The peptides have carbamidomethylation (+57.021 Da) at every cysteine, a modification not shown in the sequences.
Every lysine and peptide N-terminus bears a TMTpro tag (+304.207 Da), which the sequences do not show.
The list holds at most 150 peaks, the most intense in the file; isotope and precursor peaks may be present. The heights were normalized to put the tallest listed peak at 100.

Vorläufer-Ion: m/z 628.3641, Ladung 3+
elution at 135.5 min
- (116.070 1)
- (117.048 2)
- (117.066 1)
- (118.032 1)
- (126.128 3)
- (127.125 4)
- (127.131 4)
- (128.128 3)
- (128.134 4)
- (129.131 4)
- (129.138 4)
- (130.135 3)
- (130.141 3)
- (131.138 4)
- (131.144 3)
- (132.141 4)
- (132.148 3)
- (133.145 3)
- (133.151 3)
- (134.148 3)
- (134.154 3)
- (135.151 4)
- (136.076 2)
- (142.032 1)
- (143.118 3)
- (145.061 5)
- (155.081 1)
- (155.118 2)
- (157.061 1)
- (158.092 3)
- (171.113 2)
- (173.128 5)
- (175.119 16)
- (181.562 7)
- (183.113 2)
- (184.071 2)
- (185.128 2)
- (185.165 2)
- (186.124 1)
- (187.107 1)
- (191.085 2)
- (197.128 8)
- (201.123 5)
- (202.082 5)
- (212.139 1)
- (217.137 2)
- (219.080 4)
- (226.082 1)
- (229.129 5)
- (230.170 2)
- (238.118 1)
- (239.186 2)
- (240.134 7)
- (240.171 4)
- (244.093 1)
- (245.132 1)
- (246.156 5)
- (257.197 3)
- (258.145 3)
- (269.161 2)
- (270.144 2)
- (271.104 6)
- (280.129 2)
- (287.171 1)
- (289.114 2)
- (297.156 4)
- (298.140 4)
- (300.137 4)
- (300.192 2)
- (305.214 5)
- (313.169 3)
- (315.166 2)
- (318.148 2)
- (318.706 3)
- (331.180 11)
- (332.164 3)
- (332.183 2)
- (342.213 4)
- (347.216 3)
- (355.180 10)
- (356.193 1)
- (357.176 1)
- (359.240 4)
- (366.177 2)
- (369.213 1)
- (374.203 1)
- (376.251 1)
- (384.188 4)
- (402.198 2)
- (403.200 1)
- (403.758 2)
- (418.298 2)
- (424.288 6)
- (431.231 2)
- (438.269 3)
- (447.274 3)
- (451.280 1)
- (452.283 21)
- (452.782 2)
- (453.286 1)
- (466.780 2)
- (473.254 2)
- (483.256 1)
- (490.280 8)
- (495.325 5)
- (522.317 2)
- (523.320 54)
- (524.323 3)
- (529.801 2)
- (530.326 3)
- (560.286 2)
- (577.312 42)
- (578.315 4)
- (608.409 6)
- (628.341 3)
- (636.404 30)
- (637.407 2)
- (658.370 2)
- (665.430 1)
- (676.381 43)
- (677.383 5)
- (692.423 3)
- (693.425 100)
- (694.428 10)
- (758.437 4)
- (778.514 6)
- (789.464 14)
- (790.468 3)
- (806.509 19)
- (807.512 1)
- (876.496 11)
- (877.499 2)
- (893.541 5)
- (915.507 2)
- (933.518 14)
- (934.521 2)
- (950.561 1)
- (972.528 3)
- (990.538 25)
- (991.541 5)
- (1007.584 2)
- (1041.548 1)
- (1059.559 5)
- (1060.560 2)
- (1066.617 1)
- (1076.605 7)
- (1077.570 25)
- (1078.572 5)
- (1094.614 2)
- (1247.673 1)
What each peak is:
- int. SG-CO, 117.066
- tag reporter, 126.128
- tag reporter, 127.125
- tag reporter, 127.131
- tag reporter, 128.128
- tag reporter, 128.134
- tag reporter, 129.131
- tag reporter, 129.138
- tag reporter, 130.135
- tag reporter, 130.141
- tag reporter, 131.138
- tag reporter, 131.144
- tag reporter, 132.141
- tag reporter, 132.148
- tag reporter, 133.145
- tag reporter, 133.151
- tag reporter, 134.148
- tag reporter, 134.154
- tag reporter, 135.151
- int. LG-CO, 143.118
- int. SG, 145.061
- y1-NH3, 158.092
- int. LG, 171.113
- int. LS-CO, 173.128
- y1, 175.119
- int. LS-H2O, 183.113
- int. SGG-H2O, 184.071
- int. AL, 185.128
- int. VS, 187.107
- int. SM-CO, 191.085
- int. LS, 201.123
- int. SGG, 202.082
- int. ML-CO, 217.137
- int. SM, 219.080
- y2-NH3, 229.129
- int. GLS-H2O, 240.134
- int. ML, 245.132
- y2, 246.156
- int. GLS, 258.145
- int. SGGS, 289.114
- int. VSM-H2O, 300.137
- int. SLV, 300.192
- intact tag, 305.214
- int. GLSG, 315.166
- int. VSM, 318.148
- int. SML, 332.164
- y3-NH3, 342.213
- y3, 359.240
- int. SMLA, 403.200
- a1, 424.288
- int. LVSM, 431.231
- b1, 452.283
- b1 M+1, 453.286
- y4-NH3, 473.254
- y4, 490.280
- a2, 495.325
- b2, 523.320
- b2 M+1, 524.323
- y5-NH3, 560.286
- y5, 577.312
- y5 M+1, 578.315
- a3, 608.409
- b3, 636.404
- b3 M+1, 637.407
- y6-H2O, 658.370
- a4, 665.430
- y6, 676.381
- y6 M+1, 677.383
- b4, 693.425
- b4 M+1, 694.428
- a5, 778.514
- y7, 789.464
- y7 M+1, 790.468
- b5, 806.509
- b5 M+1, 807.512
- y8, 876.496
- y8 M+1, 877.499
- b6, 893.541
- y9-H2O, 915.507
- y9, 933.518
- y9 M+1, 934.521
- b7, 950.561
- y10-H2O, 972.528
- y10, 990.538
- y10 M+1, 991.541
- b8, 1007.584
- y11-H2O, 1059.559
- y11-H2O M+1, 1060.560
- a9, 1066.617
- b9-H2O, 1076.605
- y11, 1077.570
- y11 M+1, 1078.572
- b9, 1094.614
- y13, 1247.673
Best candidate: FALGLSGGSLVSMLAR
Match confidence: 99%
PTMs: only the fixed ones
Chemical formula: C78[13C]7H144N20[15N]2O23S
Monoisotopic mass: 1882.0671 Da
Precursor mass error: +1.8 ppm
Backbone bonds with an ion: 15 of 15
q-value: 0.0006
Source protein: 6-phosphogluconolactonase (PGLS, O95336)
Species: Homo sapiens
Precursor neutral mass: 1882.070 Da
Order not shown by the fragments: none

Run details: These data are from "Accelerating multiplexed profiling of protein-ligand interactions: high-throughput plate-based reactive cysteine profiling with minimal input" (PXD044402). The sample comes from Homo sapiens. HEK293T lysate (10–20 µg) treated with compounds (50 µM, 1 h), DBIA probe labelling, SP3 one-pot digestion (Lys-C/trypsin), TMT 18-plex labelling, streptavidin enrichment of probe-labelled cysteine peptides, fractionation, Orbitrap Eclipse LC-MS/MS. Conditions of this sample: strain: HEK293T; material: cell lysate; extract: DBIA-labelled cysteine peptides, streptavidin enrichment. Enzyme: trypsin. Spectra were acquired by HCD fragmentation; the instrument was Orbitrap Eclipse.